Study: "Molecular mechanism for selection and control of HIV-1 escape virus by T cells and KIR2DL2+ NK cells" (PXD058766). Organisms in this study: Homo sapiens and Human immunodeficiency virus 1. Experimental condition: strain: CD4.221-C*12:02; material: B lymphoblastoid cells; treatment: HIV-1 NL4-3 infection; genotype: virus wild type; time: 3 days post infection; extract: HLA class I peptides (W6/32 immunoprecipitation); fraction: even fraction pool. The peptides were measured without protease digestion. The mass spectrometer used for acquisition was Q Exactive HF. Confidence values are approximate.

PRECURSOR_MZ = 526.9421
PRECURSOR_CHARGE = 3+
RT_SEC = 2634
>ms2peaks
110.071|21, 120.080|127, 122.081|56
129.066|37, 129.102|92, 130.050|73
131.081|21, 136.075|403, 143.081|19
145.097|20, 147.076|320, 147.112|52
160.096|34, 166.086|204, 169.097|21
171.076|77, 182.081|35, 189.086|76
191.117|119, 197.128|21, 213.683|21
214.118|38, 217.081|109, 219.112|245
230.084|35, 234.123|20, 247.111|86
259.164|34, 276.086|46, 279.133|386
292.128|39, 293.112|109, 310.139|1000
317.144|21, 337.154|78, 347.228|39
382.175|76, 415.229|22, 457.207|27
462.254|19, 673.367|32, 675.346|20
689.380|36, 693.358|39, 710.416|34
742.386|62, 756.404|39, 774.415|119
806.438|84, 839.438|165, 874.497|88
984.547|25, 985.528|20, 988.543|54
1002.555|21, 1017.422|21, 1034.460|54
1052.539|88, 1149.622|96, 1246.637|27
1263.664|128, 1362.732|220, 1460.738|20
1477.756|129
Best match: TDVNFQGKNLDTVK (confident, 99%)
Modified residues: none
Theoretical neutral mass: 1577.8049 Da
Precursor error: -0.3 ppm
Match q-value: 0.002
Peak labels:
1362.732	y12
1477.756	y13
1263.664	y11
120.080	immonium F
217.081	b2
1149.622	y10
129.102	y1-H2O
874.497	y8
189.086	a2
147.112	y1
347.228	y3
689.380	y6
1246.637	y11-NH3
984.547	y9-H2O
1002.555	y9
985.528	y9-NH3
1460.738	y13-NH3
462.254	y4